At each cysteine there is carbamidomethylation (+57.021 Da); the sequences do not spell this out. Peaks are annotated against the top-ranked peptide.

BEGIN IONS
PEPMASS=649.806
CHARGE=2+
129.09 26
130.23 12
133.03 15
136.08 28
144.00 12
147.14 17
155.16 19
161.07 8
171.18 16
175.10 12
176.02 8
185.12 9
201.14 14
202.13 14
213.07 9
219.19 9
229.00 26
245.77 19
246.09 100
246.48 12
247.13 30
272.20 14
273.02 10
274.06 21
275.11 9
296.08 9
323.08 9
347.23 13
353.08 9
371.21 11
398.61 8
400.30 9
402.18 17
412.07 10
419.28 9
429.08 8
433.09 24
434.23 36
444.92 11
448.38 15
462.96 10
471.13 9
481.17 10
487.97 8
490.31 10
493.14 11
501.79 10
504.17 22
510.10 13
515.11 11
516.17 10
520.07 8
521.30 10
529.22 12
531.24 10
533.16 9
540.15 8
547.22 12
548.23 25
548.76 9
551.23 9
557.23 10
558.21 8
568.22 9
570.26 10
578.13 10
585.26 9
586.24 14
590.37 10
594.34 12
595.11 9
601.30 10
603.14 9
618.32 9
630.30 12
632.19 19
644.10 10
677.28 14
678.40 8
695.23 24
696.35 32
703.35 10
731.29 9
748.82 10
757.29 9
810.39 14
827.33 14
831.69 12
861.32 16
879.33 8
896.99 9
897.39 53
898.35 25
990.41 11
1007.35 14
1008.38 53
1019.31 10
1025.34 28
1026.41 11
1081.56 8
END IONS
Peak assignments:
147.14,y1 +K
347.23,y3 +SL
434.23,y4 +S
548.23,y5 +N
695.23,y6 +F
810.39,y7 +D
897.39,y8 +S
274.06,b2 +CL
402.18,b3 +Q
129.09,y1-H2O
531.24,y5-NH3
677.28,y6-H2O
879.33,y8-H2O
1008.38,y9-NH3
471.13,b4-H2O
133.03,a1
246.09,a2
678.40,y6-H2O isotope
898.35,y8 isotope
Proposed sequence: CLQSDFNSSLK
Conf.: near certain, 99%
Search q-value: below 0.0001
Protein: DUF2993 domain-containing protein (Tery_1292, Q116F1)
Position in protein: 125-135
Taxon: Trichodesmium erythraeum
Order not shown by the fragments: C1-L2, S9-L10

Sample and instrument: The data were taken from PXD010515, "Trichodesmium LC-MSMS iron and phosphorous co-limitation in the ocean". The sample originates from Trichodesmium erythraeum IMS101. Sample conditions: strain: IMS101. The proteins underwent trypsin digestion. The spectra were recorded on Orbitrap Fusion. Fragment m/z values are accurate only to about 0.5.